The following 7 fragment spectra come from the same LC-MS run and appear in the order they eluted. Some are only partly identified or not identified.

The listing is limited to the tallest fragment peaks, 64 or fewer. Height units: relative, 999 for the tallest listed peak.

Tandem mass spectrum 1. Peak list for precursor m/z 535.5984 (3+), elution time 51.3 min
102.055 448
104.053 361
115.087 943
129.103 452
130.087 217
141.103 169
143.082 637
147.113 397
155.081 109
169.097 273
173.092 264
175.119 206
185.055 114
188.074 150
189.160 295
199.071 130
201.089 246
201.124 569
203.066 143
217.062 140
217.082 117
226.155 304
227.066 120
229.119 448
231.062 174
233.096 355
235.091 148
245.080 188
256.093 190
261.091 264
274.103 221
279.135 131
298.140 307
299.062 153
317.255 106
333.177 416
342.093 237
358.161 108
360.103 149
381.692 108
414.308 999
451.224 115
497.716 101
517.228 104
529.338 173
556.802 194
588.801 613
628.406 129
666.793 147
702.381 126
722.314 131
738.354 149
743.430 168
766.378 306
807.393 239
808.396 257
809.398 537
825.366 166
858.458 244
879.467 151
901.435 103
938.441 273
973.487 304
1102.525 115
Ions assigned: 102.055 (imm. E), 104.053 (imm. M), 129.103 (y1-H2O), 130.087 (y1-NH3), 147.113 (y1), 201.124 (a2), 229.119 (b2), 358.161 (b3), 556.802 (y10-CH4SO²⁺), 588.801 (y10²⁺), 702.381 (y6-CH4SO), 766.378 (y6), 879.467 (y7)
Hits:
#1 VEEAPAELSAK(+57.02)EM(+15.99)K, very low, 35%
Observed mass: 1603.773 Da

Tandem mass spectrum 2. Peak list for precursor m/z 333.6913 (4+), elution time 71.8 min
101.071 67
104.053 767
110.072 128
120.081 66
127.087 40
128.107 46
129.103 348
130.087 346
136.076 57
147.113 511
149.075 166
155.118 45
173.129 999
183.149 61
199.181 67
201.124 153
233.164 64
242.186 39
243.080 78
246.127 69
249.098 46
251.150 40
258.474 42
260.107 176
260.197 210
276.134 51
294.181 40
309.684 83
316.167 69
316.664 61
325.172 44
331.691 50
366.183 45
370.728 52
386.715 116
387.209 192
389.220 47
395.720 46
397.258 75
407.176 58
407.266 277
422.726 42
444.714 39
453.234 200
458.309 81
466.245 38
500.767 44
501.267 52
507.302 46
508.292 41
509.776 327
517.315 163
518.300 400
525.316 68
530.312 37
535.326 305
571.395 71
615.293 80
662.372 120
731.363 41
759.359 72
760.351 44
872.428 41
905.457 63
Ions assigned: 101.071 (imm. Q), 110.072 (imm. H), 129.103 (y1-H2O), 130.087 (y1-NH3), 147.113 (y1), 173.129 (a2), 201.124 (b2), 242.186 (y2-H2O), 251.150 (internal HL), 260.197 (y2), 331.691 (y5²⁺), 387.209 (y6-NH3²⁺), 395.720 (y6²⁺), 397.258 (y3), 453.234 (y7²⁺), 500.767 (y8-H2O²⁺), 501.267 (y8-NH3²⁺), 507.302 (y4-H2O), 508.292 (y4-NH3), 509.776 (y8²⁺), 525.316 (y4), 662.372 (y5), 905.457 (y7)
Hits:
#1 ISLLDQHQHLK, high, 99%
Theoretical neutral mass: 1330.7357 Da | Matched intensity: 50% | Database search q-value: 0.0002 | Species: Gallus gallus | Observed mass: 1330.736 Da

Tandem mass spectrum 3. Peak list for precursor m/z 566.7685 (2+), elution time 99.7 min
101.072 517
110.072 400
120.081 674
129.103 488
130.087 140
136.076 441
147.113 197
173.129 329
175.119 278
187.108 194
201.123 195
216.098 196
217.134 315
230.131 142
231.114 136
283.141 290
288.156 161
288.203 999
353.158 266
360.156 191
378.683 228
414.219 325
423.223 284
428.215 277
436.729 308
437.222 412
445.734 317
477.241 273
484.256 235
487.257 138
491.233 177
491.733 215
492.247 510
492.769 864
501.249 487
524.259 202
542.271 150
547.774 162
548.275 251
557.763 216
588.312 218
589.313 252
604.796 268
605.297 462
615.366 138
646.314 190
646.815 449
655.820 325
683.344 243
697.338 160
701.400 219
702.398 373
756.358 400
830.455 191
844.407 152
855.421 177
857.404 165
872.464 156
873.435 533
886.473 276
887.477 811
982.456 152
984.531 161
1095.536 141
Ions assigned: 101.072 (a1), 120.081 (imm. F), 129.103 (y1-H2O), 130.087 (y1-NH3), 136.076 (imm. Y), 147.113 (y1), 360.156 (b3-NH3), 378.683 (y6²⁺), 557.763 (p-H2O²⁺), 756.358 (y6), 857.404 (y7)
Hits:
#1 QFTPFDYSK, low, 60%
Observed mass: 1131.522 Da

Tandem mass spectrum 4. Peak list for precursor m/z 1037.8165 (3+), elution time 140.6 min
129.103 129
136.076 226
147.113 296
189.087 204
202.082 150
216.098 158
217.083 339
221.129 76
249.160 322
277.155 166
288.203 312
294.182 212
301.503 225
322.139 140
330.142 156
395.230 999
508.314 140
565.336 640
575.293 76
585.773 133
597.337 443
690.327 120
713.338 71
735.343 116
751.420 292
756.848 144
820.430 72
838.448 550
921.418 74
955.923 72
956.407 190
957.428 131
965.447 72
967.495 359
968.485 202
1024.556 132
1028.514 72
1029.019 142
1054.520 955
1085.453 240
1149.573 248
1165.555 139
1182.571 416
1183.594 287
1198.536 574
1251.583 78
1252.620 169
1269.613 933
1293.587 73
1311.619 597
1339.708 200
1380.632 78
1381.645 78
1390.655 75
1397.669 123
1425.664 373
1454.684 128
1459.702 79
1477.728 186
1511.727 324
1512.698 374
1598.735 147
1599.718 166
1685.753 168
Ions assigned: 129.103 (y1-H2O), 147.113 (y1), 189.087 (a2), 202.082 (internal NS), 216.098 (internal NT), 217.083 (b2), 277.155 (y2-NH3), 294.182 (y2), 330.142 (internal SGGQ), 395.230 (y3), 508.314 (y4), 565.336 (y5), 690.327 (y12-H2O²⁺), 713.338 (b13²⁺), 751.420 (y6), 756.848 (b14²⁺), 820.430 (y7-H2O), 838.448 (y7), 921.418 (b18²⁺), 955.923 (b19-H2O²⁺), 956.407 (b9), 967.495 (y8), 1054.520 (y9), 1085.453 (b10), 1165.555 (y10-NH3), 1182.571 (y10), 1198.536 (b11), 1269.613 (y11), 1311.619 (b12), 1380.632 (y12-NH3), 1381.645 (y26-H2O²⁺), 1390.655 (y26²⁺), 1397.669 (y12), 1425.664 (b13), 1454.684 (y13), 1511.727 (y14), 1512.698 (b14), 1598.735 (y15), 1599.718 (b15)
Hits:
#1 SENSSNTVHELINSSGGQSQSESWGITFK with an M+1 precursor, high, 99%
Theoretical neutral mass: 3109.4225 Da | Matched intensity: 72% | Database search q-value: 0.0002 | Species: Gallus gallus | Observed mass: 3110.428 Da (M+1 peak)

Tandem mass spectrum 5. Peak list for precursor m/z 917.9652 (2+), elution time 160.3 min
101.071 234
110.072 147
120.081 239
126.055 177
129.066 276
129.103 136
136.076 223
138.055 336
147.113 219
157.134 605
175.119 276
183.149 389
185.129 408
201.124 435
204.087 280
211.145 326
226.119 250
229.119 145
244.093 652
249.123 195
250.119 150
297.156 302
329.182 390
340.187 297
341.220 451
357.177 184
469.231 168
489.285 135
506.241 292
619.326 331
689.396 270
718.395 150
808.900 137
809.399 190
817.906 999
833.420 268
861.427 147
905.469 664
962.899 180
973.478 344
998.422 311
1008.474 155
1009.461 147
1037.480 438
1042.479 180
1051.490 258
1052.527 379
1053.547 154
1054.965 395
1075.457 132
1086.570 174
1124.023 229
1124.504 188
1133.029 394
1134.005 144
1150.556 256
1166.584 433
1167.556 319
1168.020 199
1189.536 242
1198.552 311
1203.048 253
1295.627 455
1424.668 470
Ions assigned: 120.081 (imm. F), 175.119 (y1), 201.124 (b2), 340.187 (internal PLE), 469.231 (internal PLEE), 689.396 (y6), 808.900 (y14-H2O²⁺), 809.399 (y14-NH3²⁺), 817.906 (y14²⁺), 861.427 (y15²⁺), 905.469 (y8), 1166.584 (y10), 1295.627 (y11), 1424.668 (y12)
Hits:
#1 ISPLEENFSESLNSLR, high, 99%
Theoretical neutral mass: 1833.9109 Da | Matched intensity: 28% | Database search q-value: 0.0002 | Observed mass: 1833.916 Da

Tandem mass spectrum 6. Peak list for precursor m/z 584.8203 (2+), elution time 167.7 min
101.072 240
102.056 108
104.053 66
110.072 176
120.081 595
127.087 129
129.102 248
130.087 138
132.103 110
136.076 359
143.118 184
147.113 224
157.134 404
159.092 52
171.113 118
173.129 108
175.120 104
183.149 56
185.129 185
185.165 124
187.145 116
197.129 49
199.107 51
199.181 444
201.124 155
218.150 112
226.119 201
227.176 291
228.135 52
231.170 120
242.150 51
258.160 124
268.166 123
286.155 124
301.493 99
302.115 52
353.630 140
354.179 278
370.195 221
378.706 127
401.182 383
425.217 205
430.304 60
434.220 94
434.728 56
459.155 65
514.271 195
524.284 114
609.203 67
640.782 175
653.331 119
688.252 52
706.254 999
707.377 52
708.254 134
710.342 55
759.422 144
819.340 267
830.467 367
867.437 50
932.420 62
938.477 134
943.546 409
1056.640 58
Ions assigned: 101.072 (imm. Q), 132.103 (y1), 159.092 (imm. W), 231.170 (y2), 258.160 (a2), 286.155 (b2), 401.182 (b3), 514.271 (b4), 867.437 (b7), 938.477 (b8)
Hits:
#1 VWDLPQQAVL, fairly high, 85%
Theoretical neutral mass: 1167.6288 Da | Matched intensity: 14% | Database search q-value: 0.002 | Observed mass: 1167.626 Da

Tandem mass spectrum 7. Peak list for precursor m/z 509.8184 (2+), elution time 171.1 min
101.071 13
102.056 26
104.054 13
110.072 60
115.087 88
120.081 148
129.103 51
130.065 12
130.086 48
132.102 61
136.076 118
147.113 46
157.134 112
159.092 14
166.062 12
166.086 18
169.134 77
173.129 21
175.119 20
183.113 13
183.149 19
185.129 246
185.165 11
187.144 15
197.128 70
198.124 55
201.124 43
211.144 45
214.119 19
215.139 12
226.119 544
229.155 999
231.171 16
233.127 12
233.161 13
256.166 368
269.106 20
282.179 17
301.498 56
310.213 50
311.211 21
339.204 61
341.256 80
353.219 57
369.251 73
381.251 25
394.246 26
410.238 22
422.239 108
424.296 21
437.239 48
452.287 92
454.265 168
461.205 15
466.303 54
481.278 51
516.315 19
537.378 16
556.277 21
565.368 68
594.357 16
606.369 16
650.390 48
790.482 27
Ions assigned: 101.071 (imm. Q), 132.102 (y1), 157.134 (a2), 169.134 (internal PV-CO), 185.129 (b2), 197.128 (internal PV), 198.124 (internal PQ-CO), 211.144 (y2-H2O), 226.119 (internal PQ), 229.155 (y2), 256.166 (b3), 282.179 (internal ALP), 310.213 (internal LPV), 339.204 (y3-H2O), 341.256 (a4), 353.219 (internal AALP), 369.251 (b4), 381.251 (internal ALPV), 422.239 (internal PVPQ), 437.239 (y4-NH3), 454.265 (y4), 466.303 (b5), 537.378 (a6), 565.368 (b6), 650.390 (y6), 790.482 (b8)
Hits:
#1 LAALPVPQPL, high, 99%
Theoretical neutral mass: 1017.6223 Da | Matched intensity: 73% | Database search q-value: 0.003 | Species: Gallus gallus | Observed mass: 1017.622 Da

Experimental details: A survey of the proteomes of about 100 taxonomically diverse organisms from all kingdoms of life (bacteria, archaea, protists, fungi, plants, animals), measured with one standardized workflow using a microstructured chromatography column. Eukaryotic digests were split into 8 high-pH reversed-phase fractions, while prokaryotes were measured as single runs. The data are used to compare proteome composition across species and to train peptide property prediction. Sample details: organism: Gallus gallus; fraction: high-pH fraction 7. The proteins were cleaved with trypsin. Setup: Q Exactive, HCD.